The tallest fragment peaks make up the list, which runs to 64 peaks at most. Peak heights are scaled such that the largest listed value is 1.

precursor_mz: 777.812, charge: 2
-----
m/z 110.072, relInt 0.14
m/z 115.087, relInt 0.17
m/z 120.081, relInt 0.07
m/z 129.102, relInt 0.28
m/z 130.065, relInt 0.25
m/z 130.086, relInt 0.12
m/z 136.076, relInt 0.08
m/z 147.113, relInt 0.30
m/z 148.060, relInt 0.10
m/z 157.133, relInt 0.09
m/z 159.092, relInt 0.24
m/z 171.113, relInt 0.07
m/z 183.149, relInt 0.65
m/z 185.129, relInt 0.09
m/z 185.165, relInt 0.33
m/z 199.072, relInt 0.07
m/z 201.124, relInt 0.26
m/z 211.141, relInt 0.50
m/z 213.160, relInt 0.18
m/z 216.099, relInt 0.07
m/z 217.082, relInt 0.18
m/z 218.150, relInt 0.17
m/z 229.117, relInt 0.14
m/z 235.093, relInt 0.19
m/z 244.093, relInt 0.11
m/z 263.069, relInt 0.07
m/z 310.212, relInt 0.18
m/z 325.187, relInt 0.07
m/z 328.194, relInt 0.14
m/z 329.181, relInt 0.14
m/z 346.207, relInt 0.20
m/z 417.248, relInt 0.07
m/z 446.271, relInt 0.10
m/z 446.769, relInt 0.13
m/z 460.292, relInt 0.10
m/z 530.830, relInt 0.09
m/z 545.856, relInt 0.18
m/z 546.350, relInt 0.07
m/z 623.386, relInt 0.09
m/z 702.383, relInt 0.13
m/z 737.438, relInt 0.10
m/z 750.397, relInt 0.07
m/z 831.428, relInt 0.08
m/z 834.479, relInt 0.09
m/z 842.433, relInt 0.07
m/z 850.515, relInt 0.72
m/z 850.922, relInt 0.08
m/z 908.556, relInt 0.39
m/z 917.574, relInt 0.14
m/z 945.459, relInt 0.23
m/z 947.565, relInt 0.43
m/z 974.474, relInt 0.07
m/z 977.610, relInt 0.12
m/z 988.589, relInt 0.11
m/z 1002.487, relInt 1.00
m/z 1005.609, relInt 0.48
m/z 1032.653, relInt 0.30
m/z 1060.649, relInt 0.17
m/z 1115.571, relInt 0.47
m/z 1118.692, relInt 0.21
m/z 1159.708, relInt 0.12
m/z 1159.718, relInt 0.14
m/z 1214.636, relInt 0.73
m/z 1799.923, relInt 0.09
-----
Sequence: TDM(ox)DGVFHTNWSE
Match probability: 90%
PTMs: oxidation on M3
Molecular formula: C66H91N17O25S
Calculated mass: 1553.6093 Da
Backbone bonds with an ion: 3 of 12
Precursor neutral mass: 1553.609 Da
Annotation:
-----
m/z 110.072, relInt 0.14, ion imm H
m/z 115.087, relInt 0.17, ion unknown
m/z 120.081, relInt 0.07, ion imm F
m/z 129.102, relInt 0.28, ion unknown
m/z 130.065, relInt 0.25, ion unknown
m/z 130.086, relInt 0.12, ion unknown
m/z 136.076, relInt 0.08, ion unknown
m/z 147.113, relInt 0.30, ion unknown
m/z 148.060, relInt 0.10, ion y1
m/z 157.133, relInt 0.09, ion unknown
m/z 159.092, relInt 0.24, ion imm W
m/z 171.113, relInt 0.07, ion unknown
m/z 183.149, relInt 0.65, ion unknown
m/z 185.129, relInt 0.09, ion unknown
m/z 185.165, relInt 0.33, ion unknown
m/z 199.072, relInt 0.07, ion b2-H2O
m/z 201.124, relInt 0.26, ion unknown
m/z 211.141, relInt 0.50, ion unknown
m/z 213.160, relInt 0.18, ion unknown
m/z 216.099, relInt 0.07, ion unknown
m/z 217.082, relInt 0.18, ion b2
m/z 218.150, relInt 0.17, ion unknown
m/z 229.117, relInt 0.14, ion unknown
m/z 235.093, relInt 0.19, ion y2
m/z 244.093, relInt 0.11, ion unknown
m/z 263.069, relInt 0.07, ion unknown
m/z 310.212, relInt 0.18, ion unknown
m/z 325.187, relInt 0.07, ion unknown
m/z 328.194, relInt 0.14, ion unknown
m/z 329.181, relInt 0.14, ion unknown
m/z 346.207, relInt 0.20, ion unknown
m/z 417.248, relInt 0.07, ion unknown
m/z 446.271, relInt 0.10, ion unknown
m/z 446.769, relInt 0.13, ion unknown
m/z 460.292, relInt 0.10, ion unknown
m/z 530.830, relInt 0.09, ion unknown
m/z 545.856, relInt 0.18, ion unknown
m/z 546.350, relInt 0.07, ion unknown
m/z 623.386, relInt 0.09, ion unknown
m/z 702.383, relInt 0.13, ion unknown
m/z 737.438, relInt 0.10, ion unknown
m/z 750.397, relInt 0.07, ion unknown
m/z 831.428, relInt 0.08, ion unknown
m/z 834.479, relInt 0.09, ion unknown
m/z 842.433, relInt 0.07, ion unknown
m/z 850.515, relInt 0.72, ion unknown
m/z 850.922, relInt 0.08, ion unknown
m/z 908.556, relInt 0.39, ion unknown
m/z 917.574, relInt 0.14, ion unknown
m/z 945.459, relInt 0.23, ion unknown
m/z 947.565, relInt 0.43, ion unknown
m/z 974.474, relInt 0.07, ion unknown
m/z 977.610, relInt 0.12, ion unknown
m/z 988.589, relInt 0.11, ion unknown
m/z 1002.487, relInt 1.00, ion unknown
m/z 1005.609, relInt 0.48, ion unknown
m/z 1032.653, relInt 0.30, ion unknown
m/z 1060.649, relInt 0.17, ion unknown
m/z 1115.571, relInt 0.47, ion unknown
m/z 1118.692, relInt 0.21, ion unknown
m/z 1159.708, relInt 0.12, ion unknown
m/z 1159.718, relInt 0.14, ion unknown
m/z 1214.636, relInt 0.73, ion unknown
m/z 1799.923, relInt 0.09, ion unknown
-----

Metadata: The origin of the sample is Bacillus subtilis subsp. subtilis str. 168. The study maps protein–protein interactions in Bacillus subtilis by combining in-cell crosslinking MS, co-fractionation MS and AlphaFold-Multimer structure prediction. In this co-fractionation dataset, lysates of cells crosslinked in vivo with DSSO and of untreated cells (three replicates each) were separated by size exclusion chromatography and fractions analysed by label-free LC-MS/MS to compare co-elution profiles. Experimental condition: strain: 168. The proteins had been digested by trypsin. Spectra were acquired on Q Exactive.